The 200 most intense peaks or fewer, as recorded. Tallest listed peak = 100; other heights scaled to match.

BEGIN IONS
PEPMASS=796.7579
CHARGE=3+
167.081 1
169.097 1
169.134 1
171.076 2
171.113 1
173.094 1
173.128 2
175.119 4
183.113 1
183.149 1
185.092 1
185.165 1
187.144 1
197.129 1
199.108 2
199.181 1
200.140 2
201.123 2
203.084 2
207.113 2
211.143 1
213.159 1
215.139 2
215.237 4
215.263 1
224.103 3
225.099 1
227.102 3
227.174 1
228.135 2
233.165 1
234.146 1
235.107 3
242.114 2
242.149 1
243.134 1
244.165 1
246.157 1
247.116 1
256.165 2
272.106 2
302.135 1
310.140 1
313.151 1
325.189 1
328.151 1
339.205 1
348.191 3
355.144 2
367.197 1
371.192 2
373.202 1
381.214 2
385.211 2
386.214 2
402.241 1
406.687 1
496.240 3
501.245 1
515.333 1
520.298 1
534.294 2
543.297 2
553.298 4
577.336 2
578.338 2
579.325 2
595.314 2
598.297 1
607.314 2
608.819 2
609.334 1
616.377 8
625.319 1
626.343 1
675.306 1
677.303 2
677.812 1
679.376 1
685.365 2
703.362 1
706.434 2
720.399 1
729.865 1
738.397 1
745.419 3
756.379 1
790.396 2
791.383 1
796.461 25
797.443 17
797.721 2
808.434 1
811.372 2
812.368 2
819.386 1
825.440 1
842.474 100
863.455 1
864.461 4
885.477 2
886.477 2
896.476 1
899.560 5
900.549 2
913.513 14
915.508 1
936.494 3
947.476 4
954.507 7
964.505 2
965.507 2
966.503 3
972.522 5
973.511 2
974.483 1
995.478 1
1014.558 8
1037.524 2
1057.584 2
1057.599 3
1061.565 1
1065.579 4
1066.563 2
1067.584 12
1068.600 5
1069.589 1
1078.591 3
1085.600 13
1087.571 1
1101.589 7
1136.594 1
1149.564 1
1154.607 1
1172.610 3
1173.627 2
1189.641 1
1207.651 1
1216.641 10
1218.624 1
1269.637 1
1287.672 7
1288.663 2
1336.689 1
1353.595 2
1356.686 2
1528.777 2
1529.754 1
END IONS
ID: SFIISHISSIMASTAPETLNLR
Confidence in the match: 0.99
PTMs: none
Chemical formula: C105H174N28O33S
Precursor error: -0.0 ppm
Matched intensity: 56%
Bonds covered: 17 of 21
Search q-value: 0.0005
Source protein: Apolipoprotein B-100 (apobb.2, A0A8M1RMK1)
Location: 556-577
Order not shown by the fragments: S1-F2, S5-H6, I7-S8, N20-L21
Peak annotations:
842.474: y7
913.513: y8
1085.600: b10
1067.584: b10-H2O
1216.641: b11
616.377: y5
1014.558: y9
1287.672: b12
1101.589: y10
954.507: b9-H2O
972.522: b9
175.119: y1
745.419: y6
1057.599: a10
227.102: PE internal
1172.610: y11
348.191: b3
235.107: b2
207.113: a2
173.128: IS-CO internal
1356.686: b13-H2O
608.819: b11++
534.294: b10-H2O++
543.297: b10++
685.365: b6
886.477: b8 isotope
203.084: MA internal
201.123: IS internal
885.477: b8
199.108: PE-CO internal
215.139: TL internal
228.135: LN internal
1528.777: b15-H2O
200.140: LN-CO internal
964.505: y18++
825.440: y7-NH3
227.174: II internal
402.241: y3
199.181: II-CO internal
197.129: TL-H2O internal
515.333: y4
183.113: IS-H2O internal
328.151: PET internal
169.097: AP internal
896.476: y8-NH3
1154.607: y11-H2O
225.099: SH internal
310.140: PET-H2O internal
187.144: TL-CO internal
173.094: TA internal

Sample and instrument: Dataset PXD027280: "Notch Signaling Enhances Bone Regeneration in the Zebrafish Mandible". The sample was obtained from Danio rerio. The sample: material: regenerating mandible tissue. Digestion protease: trypsin. The peptides were measured on Q Exactive HF. Peaks come from MaxQuant's processed lists, in which most multiply charged fragments are given as 1+.